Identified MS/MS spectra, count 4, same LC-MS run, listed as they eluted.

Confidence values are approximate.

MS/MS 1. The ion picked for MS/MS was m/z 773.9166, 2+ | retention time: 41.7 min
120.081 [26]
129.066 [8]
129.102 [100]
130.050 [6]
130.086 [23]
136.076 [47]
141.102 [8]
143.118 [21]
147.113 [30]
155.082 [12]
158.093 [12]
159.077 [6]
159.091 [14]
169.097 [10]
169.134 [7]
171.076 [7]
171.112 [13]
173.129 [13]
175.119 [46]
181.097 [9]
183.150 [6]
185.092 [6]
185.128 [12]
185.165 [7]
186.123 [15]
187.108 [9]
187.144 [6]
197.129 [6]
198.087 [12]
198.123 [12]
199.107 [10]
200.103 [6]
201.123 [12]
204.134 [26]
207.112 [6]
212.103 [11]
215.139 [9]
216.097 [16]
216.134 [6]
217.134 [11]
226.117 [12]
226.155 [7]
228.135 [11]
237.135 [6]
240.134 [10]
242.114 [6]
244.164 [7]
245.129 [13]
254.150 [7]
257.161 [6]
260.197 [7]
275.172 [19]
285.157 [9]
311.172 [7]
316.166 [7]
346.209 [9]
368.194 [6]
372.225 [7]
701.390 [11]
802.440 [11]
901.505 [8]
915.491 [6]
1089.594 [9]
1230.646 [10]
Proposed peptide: KSTPFAAQVAAEAAGK - good
Calculated monoisotopic mass: 1545.8151 Da
Fragment assignments: 120.081: immonium F, 129.102: y1-H2O, 130.086: y1-NH3, 147.113: y1, 186.123: y2-H2O, 187.108: y2-NH3, 198.123: b2-H2O, 199.107: b2-NH3, 200.103: internal AAG, 204.134: y2, 216.134: b2, 257.161: y3-H2O, 275.172: y3, 316.166: internal PFA, 346.209: y4, 915.491: y10, 1230.646: y13

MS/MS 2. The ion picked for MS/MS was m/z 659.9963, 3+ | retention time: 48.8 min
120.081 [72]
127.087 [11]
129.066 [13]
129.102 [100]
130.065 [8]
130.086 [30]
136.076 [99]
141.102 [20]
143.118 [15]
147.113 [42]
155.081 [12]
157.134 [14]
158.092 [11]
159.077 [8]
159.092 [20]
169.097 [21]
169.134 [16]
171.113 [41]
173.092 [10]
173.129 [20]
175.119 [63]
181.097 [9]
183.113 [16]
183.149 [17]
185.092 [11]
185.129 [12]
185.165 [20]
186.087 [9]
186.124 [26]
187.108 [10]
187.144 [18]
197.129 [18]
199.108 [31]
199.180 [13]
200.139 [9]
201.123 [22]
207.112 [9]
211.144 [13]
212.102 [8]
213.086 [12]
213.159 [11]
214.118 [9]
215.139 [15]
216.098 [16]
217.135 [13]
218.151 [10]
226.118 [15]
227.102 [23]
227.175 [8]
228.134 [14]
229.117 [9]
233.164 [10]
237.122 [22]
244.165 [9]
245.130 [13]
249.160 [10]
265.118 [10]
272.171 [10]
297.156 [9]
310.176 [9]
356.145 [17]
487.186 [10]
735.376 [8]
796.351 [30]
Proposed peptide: KGHYLNVTAPTPEEMYK - good
Calculated monoisotopic mass: 1976.9666 Da
Fragment assignments: 129.102: y1-H2O, 130.086: y1-NH3, 136.076: immonium Y, 147.113: y1, 169.097: b2-NH3, 186.124: b2, 310.176: y2, 356.145: internal PEE, 487.186: internal PEEM, 796.351: y6

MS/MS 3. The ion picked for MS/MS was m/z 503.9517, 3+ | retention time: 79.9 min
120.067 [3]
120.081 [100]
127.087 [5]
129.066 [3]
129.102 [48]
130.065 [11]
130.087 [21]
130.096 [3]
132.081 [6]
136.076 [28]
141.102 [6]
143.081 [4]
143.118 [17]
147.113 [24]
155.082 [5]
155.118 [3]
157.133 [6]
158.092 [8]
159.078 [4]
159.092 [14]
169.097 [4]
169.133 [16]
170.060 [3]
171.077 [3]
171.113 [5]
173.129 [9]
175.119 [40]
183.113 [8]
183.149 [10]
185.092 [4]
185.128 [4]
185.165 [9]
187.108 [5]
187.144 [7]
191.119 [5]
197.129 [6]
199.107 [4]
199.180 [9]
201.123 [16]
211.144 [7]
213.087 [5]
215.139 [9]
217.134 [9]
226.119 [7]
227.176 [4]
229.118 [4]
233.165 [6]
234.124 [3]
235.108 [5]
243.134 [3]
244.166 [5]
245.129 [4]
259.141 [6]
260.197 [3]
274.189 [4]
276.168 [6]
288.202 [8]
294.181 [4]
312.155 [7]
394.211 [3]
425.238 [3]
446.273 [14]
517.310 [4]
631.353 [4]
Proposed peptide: AGPVDILVNNAGITR - good
Calculated monoisotopic mass: 1508.8311 Da
Fragment assignments: 129.066: b2, 158.092: y1-NH3, 175.119: y1, 226.119: b3, 259.141: y2-NH3, 276.168: y2, 446.273: y4, 517.310: y5, 631.353: y6

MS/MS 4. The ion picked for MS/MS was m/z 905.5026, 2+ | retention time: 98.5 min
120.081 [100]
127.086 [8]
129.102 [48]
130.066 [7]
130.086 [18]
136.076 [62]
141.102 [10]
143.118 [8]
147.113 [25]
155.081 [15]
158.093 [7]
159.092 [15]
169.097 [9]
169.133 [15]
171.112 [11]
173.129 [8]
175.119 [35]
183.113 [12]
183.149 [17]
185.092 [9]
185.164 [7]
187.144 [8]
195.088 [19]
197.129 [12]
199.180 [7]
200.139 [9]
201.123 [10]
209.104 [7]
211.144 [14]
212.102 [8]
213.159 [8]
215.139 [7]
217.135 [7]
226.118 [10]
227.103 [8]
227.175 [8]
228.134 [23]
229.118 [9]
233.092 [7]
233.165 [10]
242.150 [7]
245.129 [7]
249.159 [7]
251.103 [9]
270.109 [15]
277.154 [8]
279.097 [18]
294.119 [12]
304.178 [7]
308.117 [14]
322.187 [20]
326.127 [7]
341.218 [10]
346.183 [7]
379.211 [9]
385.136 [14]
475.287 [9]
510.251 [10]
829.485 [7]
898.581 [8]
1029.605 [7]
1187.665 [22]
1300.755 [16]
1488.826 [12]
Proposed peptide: IAHGMLSASLISAVLGNR - good
Calculated monoisotopic mass: 1808.9931 Da
Fragment assignments: 158.093: y1-NH3, 175.119: y1, 304.178: b3-H2O, 322.187: b3, 346.183: y3, 379.211: b4, 510.251: b5, 829.485: y8, 1029.605: y10, 1187.665: y12, 1300.755: y13, 1488.826: y15

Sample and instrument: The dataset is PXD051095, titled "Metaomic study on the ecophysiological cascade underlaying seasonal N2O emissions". Long-term metaproteomics, resolved with metagenomes, was combined with ex situ kinetic tests to study the ecophysiology of a nitrous oxide (N2O)-emitting wastewater treatment plant community across seasons. The aim was to find the environmental and operational triggers of nitrification imbalance that lead to N2O emissions. Runs are activated sludge biomass samples collected over time. Sample details: organism: wastewater treatment plant microbial community; extract: total protein, tryptic peptides. Enzymatic digestion was performed using trypsin. The mass spectrometer used was Q Exactive Plus, with HCD as the fragmentation method.